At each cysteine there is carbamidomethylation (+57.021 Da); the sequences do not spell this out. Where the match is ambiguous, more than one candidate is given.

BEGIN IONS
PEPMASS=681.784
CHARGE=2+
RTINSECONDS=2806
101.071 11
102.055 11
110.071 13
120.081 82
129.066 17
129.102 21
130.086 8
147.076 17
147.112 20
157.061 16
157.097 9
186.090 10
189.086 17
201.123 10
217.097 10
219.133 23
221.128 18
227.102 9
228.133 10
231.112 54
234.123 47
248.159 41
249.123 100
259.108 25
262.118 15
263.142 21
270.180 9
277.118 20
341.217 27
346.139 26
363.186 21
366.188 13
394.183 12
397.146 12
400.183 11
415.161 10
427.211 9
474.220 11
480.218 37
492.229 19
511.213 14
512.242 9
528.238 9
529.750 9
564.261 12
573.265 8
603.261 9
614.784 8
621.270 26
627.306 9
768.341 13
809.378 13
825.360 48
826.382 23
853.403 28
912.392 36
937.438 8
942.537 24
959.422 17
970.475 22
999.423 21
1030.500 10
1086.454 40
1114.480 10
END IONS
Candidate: EFSSSGFEEDTK (almost certain, 99%)
Modified residues: none | Chemical formula: C58H83N13O25 | Calculated monoisotopic mass: 1361.5623 Da | Intensity explained: 46% | Bond coverage: 10 of 11 | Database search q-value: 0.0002 | Protein: Nonsense-mediated mRNA decay protein 5 (NMD5, P46970) | Protein's organism: Saccharomyces cerevisiae
Annotation: 102.055 = a1 | 120.081 = imm. F | 129.102 = y1-H2O | 130.086 = y1-NH3 | 147.112 = y1 | 248.159 = y2 | 249.123 = a2 | 259.108 = b2-H2O | 277.118 = b2 | 346.139 = b3-H2O | 363.186 = y3 | 474.220 = y4-H2O | 492.229 = y4 | 603.261 = y5-H2O | 621.270 = y5 | 768.341 = y6 | 825.360 = y7 | 912.392 = y8 | 999.423 = y9 | 1086.454 = y10

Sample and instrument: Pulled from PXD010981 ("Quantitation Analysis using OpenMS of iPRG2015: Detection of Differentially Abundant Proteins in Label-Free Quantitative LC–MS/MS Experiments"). Species of origin: Saccharomyces cerevisiae. Sample details: strain: S288c (ATCC 204508); material: tryptic digest of whole cells with spiked-in protein digests; spike-in mixture: sample 1. The sample was digested using trypsin. For these measurements the instrument was Q Exactive and fragmentation was done by HCD.